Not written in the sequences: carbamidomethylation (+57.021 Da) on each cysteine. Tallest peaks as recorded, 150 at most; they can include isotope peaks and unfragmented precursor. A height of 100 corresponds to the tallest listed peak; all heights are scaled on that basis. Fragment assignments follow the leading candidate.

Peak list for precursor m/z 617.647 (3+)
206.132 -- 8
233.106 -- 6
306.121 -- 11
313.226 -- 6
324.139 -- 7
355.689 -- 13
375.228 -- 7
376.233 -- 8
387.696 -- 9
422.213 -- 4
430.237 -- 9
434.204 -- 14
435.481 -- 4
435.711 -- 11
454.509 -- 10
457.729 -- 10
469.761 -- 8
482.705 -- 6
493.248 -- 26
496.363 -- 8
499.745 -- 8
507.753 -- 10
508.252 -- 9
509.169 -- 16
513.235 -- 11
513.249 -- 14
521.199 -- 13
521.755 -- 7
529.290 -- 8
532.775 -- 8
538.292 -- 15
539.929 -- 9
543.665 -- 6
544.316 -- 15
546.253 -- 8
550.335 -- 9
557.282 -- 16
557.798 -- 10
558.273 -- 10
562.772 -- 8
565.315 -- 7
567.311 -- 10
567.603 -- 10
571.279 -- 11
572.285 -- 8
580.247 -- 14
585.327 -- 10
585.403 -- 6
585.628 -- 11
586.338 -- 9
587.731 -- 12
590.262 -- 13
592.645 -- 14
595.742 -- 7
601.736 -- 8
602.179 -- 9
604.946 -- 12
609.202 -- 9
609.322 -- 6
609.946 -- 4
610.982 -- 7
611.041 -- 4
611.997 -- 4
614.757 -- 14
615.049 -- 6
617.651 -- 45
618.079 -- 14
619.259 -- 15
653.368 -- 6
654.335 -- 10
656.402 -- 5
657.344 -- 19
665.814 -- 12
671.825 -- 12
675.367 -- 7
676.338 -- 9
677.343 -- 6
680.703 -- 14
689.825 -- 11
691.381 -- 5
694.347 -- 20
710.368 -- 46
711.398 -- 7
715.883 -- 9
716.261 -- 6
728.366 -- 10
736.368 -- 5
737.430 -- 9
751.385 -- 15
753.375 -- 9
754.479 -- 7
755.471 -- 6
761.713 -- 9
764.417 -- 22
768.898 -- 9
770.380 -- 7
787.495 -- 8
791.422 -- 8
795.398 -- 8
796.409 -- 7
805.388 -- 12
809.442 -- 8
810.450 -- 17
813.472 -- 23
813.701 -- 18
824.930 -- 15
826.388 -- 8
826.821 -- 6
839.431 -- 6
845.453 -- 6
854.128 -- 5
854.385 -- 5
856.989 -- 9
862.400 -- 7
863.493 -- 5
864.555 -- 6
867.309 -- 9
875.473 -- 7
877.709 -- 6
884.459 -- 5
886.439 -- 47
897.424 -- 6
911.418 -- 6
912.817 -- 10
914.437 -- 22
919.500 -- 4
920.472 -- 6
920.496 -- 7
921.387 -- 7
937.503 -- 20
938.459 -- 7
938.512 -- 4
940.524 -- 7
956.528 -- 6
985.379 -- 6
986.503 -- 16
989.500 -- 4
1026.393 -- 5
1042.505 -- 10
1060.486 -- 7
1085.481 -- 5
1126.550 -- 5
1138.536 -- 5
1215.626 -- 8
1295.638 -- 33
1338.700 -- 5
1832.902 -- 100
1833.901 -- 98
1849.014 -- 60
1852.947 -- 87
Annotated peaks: 914.437: y9, 457.729: y9^2, 1042.505: y10 +Q, 521.755: y10^2, 571.279: y11^2 +V, 824.930: y16^2, 609.322: b6, 710.368: b7 +T, 809.442: b8 +V, 937.503: b9 +Q, 795.398: b16^2, 897.424: y9-NH3, 513.235: y10-NH3^2, 562.772: y11-NH3^2, 791.422: b8-H2O, 919.500: b9-H2O, 920.472: b9-NH3, 1215.626: b12-NH3, 694.347: b14-NH3^2, 617.651: precursor^3, 938.512: b9 isotope
Proposed peptides:
#1 DSPLPVTVQHASATANDK, probability 0.90
Modified residues: none; Formula: C78H127N23O29; Theoretical neutral mass: 1849.9170 Da; Cleavages seen: 6 of 17; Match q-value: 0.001; Order not fixed by the main ion series: D1-S2, P3-V6, H10-N16, D17-K18

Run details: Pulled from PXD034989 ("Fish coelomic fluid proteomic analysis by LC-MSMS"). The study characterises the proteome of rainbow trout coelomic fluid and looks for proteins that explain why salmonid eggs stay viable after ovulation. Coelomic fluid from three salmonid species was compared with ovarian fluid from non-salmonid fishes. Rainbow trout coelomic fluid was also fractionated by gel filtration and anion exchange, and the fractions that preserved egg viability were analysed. Conditions of this sample: organism: Oncorhynchus mykiss. Proteins were proteolysed with trypsin. Recorded on timsTOF Pro.